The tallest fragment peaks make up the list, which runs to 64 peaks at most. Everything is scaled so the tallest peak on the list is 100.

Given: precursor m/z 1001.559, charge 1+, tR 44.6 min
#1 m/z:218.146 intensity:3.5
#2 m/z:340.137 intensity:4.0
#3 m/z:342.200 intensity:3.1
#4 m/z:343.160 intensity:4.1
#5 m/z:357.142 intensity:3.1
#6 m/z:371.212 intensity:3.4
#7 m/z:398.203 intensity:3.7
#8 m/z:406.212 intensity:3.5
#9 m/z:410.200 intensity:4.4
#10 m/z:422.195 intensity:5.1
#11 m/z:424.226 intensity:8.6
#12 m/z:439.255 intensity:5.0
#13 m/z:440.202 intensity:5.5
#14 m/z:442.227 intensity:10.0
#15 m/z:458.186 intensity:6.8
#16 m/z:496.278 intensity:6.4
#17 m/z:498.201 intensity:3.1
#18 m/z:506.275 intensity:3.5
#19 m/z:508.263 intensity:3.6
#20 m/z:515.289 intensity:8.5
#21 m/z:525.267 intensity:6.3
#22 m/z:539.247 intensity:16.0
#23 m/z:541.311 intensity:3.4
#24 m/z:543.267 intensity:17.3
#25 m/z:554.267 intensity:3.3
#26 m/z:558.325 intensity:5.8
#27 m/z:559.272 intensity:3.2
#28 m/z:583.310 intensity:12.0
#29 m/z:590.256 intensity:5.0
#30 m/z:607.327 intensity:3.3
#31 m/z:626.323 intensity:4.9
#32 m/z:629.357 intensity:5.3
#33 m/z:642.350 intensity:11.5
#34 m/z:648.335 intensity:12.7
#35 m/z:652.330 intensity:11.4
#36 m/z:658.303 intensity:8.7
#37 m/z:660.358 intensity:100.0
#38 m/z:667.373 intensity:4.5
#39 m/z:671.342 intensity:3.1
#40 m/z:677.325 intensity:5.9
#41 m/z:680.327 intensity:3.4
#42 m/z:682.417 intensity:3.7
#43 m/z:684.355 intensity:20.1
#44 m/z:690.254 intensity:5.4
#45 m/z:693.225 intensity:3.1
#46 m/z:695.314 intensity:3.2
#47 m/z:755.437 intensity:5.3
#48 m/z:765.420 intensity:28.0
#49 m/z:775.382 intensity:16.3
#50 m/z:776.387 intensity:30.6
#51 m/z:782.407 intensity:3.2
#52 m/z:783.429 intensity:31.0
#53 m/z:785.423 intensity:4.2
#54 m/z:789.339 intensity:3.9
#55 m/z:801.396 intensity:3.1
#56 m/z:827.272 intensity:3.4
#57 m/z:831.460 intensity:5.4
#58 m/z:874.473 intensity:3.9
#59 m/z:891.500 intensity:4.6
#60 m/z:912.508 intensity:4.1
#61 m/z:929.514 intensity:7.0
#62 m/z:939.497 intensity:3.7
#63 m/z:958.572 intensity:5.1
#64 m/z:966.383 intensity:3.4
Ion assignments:
y5+	506.275
y7+ +PG	660.358
y8+ +D	775.382
b3+ +IID	342.200
b4+ +P	439.255
b5+ +G	496.278
b6+ +S	583.310
b7+ +T	684.355
b8+ +V	783.429
y7-H2O+	642.350
b8-H2O+	765.420
a8+	755.437
PGST internal	343.160
DPGS internal	357.142
PGSTV internal	442.227
Possible peptides: {"IIDPGSTVTV": "98%"}
Molecular formula: C44H76N10O16
Share of listed intensity explained: 47%
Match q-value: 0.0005
From protein: Vesicle-associated membrane protein-associated protein A (VAPA, Q9P0L0)
Location: 67-76
Residues whose order the peaks leave open: T9-V10

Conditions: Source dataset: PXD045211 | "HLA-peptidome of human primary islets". Organism of origin: Homo sapiens. The study asks how interferon-alpha changes the HLA class I peptide repertoire presented by pancreatic beta cells, relevant to type 1 diabetes. This dataset holds the validation arm: HLA-I-bound peptides eluted from untreated primary human islet preparations from two non-diabetic donors, each injected twice. Digestion: none; peptides measured without protease treatment. The instrument was timsTOF SCP.